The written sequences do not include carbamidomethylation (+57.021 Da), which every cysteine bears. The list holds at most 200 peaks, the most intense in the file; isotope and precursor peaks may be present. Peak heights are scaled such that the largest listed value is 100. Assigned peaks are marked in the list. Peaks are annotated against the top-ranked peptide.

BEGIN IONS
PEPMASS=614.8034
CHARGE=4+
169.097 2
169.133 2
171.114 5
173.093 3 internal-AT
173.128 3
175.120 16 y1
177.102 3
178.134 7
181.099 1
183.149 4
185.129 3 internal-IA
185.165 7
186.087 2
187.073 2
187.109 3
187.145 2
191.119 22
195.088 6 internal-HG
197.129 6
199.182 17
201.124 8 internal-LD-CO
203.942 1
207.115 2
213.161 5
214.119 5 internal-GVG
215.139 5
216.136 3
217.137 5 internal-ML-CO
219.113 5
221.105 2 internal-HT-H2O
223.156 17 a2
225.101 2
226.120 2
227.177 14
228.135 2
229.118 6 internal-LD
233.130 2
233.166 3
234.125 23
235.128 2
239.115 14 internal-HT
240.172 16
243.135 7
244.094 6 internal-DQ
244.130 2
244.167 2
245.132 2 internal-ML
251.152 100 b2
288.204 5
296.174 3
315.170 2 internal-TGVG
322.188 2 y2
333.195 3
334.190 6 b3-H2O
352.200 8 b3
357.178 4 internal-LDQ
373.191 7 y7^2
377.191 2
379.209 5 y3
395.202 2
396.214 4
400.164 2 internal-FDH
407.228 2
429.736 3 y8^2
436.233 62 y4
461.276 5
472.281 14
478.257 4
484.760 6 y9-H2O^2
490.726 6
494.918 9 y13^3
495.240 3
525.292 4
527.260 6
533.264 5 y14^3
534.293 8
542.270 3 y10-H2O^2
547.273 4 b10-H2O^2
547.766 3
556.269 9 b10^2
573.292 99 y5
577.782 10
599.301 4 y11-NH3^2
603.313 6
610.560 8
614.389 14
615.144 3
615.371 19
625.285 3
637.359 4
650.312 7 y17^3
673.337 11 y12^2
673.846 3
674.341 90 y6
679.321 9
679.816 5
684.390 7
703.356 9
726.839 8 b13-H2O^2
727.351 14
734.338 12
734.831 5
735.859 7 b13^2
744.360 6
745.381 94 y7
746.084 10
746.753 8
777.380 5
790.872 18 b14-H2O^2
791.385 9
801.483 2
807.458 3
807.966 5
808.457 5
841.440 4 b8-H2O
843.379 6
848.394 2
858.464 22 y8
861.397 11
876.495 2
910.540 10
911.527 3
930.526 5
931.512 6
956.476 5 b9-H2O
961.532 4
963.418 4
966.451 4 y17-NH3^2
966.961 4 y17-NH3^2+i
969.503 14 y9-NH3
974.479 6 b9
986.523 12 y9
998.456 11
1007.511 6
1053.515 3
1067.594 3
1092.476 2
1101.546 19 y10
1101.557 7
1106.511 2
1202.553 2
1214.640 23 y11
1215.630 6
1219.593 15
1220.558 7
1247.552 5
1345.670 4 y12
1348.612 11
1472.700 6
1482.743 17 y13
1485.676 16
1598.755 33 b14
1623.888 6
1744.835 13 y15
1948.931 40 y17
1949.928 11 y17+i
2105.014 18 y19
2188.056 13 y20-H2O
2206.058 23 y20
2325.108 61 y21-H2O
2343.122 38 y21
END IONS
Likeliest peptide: IHTGVGFFDHMLDQIATHGGFR
Conf.: high, 99%
Mass error: -0.4 ppm
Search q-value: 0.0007
Residues the ladder does not order: G4-V5, G6-F7

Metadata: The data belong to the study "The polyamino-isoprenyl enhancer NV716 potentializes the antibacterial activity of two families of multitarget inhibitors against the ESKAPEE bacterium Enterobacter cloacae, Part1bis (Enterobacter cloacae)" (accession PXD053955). The material is from Enterobacter cloacae. Conditions of this sample: strain: ATCC 23355; material: cell lysate; extract: streptavidin enrichment of click-labelled proteins. Cleavage enzyme: trypsin. Measurements were performed with Q Exactive Plus as the instrument. Fragment m/z values are singly charged equivalents where a charge could be assigned, and as recorded otherwise.